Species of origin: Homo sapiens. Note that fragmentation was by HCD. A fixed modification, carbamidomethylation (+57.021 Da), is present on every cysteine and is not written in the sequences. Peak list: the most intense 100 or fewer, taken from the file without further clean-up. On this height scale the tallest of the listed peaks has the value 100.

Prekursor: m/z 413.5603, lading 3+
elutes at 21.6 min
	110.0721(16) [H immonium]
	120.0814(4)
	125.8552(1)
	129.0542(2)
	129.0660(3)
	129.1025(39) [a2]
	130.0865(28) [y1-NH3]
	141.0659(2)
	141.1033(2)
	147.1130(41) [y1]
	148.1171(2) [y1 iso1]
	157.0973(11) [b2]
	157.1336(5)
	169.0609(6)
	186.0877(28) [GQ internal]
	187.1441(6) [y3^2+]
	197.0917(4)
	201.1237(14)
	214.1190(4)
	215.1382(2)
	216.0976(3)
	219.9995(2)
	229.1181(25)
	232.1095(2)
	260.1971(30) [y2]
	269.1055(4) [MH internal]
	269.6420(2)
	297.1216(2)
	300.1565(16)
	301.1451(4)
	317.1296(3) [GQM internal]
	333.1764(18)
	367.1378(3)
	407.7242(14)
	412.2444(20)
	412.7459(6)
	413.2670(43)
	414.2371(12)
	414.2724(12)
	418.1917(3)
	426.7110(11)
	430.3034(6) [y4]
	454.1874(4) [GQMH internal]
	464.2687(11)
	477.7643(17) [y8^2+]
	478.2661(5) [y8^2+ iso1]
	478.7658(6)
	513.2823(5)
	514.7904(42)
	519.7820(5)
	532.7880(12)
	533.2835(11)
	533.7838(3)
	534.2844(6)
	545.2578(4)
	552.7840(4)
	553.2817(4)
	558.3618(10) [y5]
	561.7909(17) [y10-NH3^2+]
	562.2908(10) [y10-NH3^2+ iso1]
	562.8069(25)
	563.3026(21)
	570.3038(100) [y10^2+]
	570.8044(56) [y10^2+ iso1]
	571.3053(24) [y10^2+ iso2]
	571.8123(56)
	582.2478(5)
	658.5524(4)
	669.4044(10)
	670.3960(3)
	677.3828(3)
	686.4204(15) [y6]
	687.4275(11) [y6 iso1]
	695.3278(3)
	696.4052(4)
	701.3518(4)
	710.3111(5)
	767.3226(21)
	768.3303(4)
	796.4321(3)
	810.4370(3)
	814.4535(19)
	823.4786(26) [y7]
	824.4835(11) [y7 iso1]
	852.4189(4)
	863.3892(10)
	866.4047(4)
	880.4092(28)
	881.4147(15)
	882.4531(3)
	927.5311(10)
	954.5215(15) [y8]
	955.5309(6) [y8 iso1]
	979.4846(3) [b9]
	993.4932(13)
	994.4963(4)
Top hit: VGQMHQQGILK
Reliability: secure
Other contenders: none
Modifications: none
Molecular formula: C53H91N17O15S
Matched intensity: 46%
Bonds covered: 10 of 10
Protein: CCR4-NOT transcription complex subunit 1 (CNOT1, A5YKK6)
Neutral mass: 1237.659 Da
Order not fixed by the main ion series: none